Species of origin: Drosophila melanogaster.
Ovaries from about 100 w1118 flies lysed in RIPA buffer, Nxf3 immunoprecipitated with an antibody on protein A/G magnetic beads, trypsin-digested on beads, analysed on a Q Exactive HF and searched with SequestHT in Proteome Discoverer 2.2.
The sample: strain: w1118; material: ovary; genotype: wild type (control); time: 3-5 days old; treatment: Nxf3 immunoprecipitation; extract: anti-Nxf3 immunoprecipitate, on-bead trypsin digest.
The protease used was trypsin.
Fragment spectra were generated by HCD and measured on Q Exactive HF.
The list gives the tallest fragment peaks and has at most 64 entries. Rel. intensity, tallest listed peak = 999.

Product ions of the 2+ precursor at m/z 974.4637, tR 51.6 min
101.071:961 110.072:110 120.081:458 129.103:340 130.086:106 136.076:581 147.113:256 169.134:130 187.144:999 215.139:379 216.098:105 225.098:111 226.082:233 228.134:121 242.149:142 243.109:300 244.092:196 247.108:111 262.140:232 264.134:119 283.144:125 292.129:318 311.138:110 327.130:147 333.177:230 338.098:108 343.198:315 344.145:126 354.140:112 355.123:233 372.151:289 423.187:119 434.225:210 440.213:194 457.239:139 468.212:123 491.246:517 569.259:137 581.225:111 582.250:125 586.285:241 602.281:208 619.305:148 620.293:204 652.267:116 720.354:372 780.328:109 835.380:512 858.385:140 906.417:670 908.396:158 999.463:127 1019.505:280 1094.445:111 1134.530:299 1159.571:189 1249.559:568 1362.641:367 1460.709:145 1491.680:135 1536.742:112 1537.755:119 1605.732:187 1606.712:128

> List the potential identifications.
TLQNELDDLAN(+0.98)TQGTADK
Est. probability: 99%

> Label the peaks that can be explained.
101.07 -> immonium Q | 129.10 -> y1-18 | 130.09 -> y1-17 | 147.11 -> y1 | 187.14 -> a2 | 215.14 -> b2 | 216.10 -> int. NE-28 | 226.08 -> int. NE-18 | 242.15 -> int. LQ | 243.11 -> int. QN | 244.09 -> int. NE | 262.14 -> y2 | 333.18 -> y3 | 343.20 -> b3 | 344.15 -> int. LDD | 354.14 -> int. QNE-18 | 372.15 -> int. QNE | 434.23 -> y4 | 440.21 -> b4-17 | 457.24 -> b4 | 491.25 -> y5 | 569.26 -> b5-17 | 586.29 -> b5 | 602.28 -> y6-17 | 619.31 -> y6 | 720.35 -> y7 | 835.38 -> y8 | 858.39 -> y16-18^2+ | 906.42 -> y9 | 1019.51 -> y10 | 1134.53 -> y11 | 1249.56 -> y12 | 1362.64 -> y13 | 1491.68 -> y14 | 1605.73 -> y15

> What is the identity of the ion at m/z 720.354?
Identity of m/z 720.354: y7 - the last 7 residues (TQGTADK), charge 1+.